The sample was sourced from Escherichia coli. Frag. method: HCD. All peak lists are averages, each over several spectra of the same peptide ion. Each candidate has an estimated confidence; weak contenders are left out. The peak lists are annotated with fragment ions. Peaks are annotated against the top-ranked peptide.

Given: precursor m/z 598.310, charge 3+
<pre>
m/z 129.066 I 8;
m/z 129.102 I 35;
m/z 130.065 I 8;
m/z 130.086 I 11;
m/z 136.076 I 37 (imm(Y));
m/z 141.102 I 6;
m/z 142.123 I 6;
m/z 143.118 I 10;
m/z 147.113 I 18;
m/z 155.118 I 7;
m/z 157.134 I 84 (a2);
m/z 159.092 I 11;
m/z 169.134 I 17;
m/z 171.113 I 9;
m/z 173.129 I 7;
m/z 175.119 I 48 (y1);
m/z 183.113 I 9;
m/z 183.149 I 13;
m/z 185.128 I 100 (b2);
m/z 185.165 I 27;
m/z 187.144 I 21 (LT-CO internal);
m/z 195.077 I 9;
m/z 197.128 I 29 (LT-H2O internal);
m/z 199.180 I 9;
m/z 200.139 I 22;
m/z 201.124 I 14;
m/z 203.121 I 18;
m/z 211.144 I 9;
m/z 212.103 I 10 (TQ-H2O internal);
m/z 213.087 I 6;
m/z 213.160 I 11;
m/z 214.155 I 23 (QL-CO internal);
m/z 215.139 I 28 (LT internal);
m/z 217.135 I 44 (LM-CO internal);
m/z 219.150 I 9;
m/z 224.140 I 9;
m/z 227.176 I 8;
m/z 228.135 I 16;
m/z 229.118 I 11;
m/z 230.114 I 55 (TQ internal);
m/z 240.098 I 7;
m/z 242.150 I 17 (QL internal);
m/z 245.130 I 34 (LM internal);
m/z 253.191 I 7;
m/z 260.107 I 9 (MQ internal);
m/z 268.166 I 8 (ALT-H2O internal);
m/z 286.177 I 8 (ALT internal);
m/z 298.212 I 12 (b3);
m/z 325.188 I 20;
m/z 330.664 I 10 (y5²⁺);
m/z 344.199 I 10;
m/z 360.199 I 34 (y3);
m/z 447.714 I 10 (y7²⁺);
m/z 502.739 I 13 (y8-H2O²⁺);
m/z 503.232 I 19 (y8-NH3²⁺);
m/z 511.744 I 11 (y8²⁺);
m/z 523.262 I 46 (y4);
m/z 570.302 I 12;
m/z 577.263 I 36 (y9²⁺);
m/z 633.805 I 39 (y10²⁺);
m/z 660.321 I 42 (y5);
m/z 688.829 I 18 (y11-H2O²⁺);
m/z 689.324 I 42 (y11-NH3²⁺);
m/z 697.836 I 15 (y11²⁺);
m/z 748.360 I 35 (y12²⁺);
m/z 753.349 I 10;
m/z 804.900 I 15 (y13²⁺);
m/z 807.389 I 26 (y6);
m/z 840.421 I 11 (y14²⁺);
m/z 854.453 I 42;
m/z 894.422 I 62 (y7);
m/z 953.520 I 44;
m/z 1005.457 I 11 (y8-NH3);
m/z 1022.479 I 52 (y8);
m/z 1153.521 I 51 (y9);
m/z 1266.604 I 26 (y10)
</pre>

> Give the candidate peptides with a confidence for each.
LALTQLMQSFHYGQR
Match probability: 0.99

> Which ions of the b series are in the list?
b2 and b3.

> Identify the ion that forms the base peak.
m/z 185.128: b2, the first 2 residues (LA), charge 1+.

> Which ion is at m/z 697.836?
m/z 697.836 = y11²⁺; the last 11 residues (QLMQSFHYGQR), charge 2+.